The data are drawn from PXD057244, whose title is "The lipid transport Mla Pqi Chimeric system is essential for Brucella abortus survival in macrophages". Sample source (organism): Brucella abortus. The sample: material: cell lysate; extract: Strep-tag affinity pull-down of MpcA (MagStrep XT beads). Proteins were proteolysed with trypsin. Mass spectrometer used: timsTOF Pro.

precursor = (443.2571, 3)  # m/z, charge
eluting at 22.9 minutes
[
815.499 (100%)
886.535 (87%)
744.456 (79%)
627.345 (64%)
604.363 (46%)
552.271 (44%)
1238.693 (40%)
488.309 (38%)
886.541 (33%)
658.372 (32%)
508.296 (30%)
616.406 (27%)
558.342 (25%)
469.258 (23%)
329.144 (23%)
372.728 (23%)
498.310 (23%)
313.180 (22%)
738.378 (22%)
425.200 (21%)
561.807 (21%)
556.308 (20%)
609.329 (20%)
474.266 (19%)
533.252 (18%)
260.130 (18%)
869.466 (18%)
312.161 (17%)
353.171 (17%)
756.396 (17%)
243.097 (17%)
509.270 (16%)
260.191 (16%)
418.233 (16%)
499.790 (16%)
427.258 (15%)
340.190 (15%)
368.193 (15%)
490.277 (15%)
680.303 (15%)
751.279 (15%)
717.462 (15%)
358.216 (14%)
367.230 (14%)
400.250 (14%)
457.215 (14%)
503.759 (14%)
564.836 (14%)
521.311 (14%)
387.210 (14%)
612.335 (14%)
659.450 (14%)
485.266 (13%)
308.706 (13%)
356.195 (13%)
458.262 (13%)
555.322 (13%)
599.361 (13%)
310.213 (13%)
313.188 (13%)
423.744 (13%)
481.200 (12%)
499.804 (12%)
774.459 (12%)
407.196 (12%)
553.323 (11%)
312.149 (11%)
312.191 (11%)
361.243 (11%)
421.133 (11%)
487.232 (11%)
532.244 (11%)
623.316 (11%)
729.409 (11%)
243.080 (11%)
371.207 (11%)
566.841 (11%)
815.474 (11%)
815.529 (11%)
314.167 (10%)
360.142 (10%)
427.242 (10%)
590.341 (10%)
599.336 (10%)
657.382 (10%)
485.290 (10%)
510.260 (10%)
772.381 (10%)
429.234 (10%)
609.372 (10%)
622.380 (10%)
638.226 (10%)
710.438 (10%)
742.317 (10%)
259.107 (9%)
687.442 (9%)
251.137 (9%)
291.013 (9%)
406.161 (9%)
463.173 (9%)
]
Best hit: AQLEAAGAKVELK
Confidence: confident
Precursor mass error: -0.9 ppm | Explained intensity: 25% | Bonds covered: 8 of 12 | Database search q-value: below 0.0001 | Protein match: Large ribosomal subunit protein bL12 (rplL, P0A470) | Protein's organism: Brucella abortus | Observed mass: 1326.749 Da | Order not shown by the fragments: A1-Q2, V10-K13
Peak annotations:
308.706,y5++
313.188,b3
329.144,EAAG internal
425.200,b4-NH3
488.309,y4
508.296,y10++
564.836,y11++
616.406,y5
623.316,b7-H2O
687.442,y6
744.456,y7
815.499,y8
886.535,y9